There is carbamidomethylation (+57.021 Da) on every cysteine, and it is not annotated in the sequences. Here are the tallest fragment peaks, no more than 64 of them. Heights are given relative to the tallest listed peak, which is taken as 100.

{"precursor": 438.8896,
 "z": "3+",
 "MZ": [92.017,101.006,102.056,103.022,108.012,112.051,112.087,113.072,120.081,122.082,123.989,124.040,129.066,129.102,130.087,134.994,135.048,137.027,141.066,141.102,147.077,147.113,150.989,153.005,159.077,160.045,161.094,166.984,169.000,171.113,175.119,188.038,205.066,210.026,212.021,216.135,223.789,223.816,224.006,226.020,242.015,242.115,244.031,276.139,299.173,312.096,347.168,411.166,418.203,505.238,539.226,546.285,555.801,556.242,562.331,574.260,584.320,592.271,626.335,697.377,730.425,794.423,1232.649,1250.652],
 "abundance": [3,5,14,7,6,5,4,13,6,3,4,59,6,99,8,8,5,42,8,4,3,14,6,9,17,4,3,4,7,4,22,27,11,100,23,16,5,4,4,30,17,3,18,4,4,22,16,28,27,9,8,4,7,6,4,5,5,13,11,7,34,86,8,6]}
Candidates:
  GM(ox)TSKPAGFM(ox)KK [good]
Modified residues: oxidation on M2 and oxidation on M10 | Theoretical neutral mass: 1313.6472 Da | Error: -0.2 ppm | Matched intensity: 30% | Bonds covered: 5 of 11 | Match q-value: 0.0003 | Protein: Small ribosomal subunit protein uS19 (RPS15, Q01855) | Species: Saccharomyces cerevisiae | Neutral mass: 1313.647 Da
Peak identities: 120.081: imm. F; 129.102: y1-H2O; 130.087: y1-NH3; 141.066: b2-CH4SO; 147.113: y1; 205.066: b2; 242.115: b3-CH4SO; 555.801: y10++; 626.335: y5; 697.377: y6; 730.425: y7-CH4SO; 794.423: y7

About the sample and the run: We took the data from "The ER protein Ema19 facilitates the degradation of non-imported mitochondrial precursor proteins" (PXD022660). Species listed for the study: Chlamydomonas reinhardtii and Saccharomyces cerevisiae. Sample conditions: material: cell lysate; medium: full medium with 2% glucose; extract: GFP-Trap co-immunoprecipitation, on-bead tryptic digest. The protease here was trypsin. The mass spectrometer used for acquisition was Q Exactive HF. Multiply charged fragments may be listed at their singly charged m/z, since the data were charge-deconvoluted.